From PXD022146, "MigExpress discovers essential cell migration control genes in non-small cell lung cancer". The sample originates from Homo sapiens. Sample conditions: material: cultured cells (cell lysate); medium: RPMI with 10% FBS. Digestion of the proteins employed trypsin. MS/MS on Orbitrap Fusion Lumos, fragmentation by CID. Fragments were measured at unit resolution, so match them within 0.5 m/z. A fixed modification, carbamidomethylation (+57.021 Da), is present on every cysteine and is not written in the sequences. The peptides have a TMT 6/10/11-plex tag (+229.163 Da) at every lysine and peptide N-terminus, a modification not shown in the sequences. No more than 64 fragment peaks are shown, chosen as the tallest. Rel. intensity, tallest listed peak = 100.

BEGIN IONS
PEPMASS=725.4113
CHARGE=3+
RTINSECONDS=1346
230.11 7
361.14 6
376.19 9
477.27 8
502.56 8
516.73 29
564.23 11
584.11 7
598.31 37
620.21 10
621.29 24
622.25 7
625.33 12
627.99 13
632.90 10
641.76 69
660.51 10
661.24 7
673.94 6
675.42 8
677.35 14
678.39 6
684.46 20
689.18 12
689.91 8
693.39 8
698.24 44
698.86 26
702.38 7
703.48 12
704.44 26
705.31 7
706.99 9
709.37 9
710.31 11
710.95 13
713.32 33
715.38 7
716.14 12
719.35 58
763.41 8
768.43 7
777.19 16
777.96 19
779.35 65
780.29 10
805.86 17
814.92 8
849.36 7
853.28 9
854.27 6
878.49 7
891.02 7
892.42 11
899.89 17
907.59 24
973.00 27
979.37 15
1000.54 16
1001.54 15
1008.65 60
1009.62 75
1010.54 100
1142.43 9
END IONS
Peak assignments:
376.19  y1
477.27  y2
564.23  y3
621.29  y4
779.35  y6
892.42  y7
979.37  y8
1142.43  y9
814.92  y11²⁺
907.59  y13²⁺
361.14  b1
516.73  b5²⁺
598.31  b6²⁺
641.76  b7²⁺
698.24  b8²⁺
777.19  b10²⁺
849.36  b12²⁺
899.89  b13²⁺
632.90  b7-H2O²⁺
768.43  b10-H2O²⁺
891.02  b13-H2O²⁺
805.86  b11²⁺ or y11-H2O²⁺
719.35  precursor-H2O³⁺
622.25  y4+i
780.29  y6+i
Possible sequences:
- MGQKEYSIGTGSTK: 0.99
Chemical formula: C86[13C]12H163N20[15N]3O29S | Theoretical neutral mass: 2173.2021 Da | Error: +4.6 ppm | Matched intensity: 44% | Bonds covered: 10 of 13 | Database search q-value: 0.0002 | Source protein: Interferon-induced, double-stranded RNA-activated protein kinase (EIF2AK2, P19525) | Position in protein: 137-150 | Order not fixed by the main ion series: G2-Q3, K4-E5, G9-T10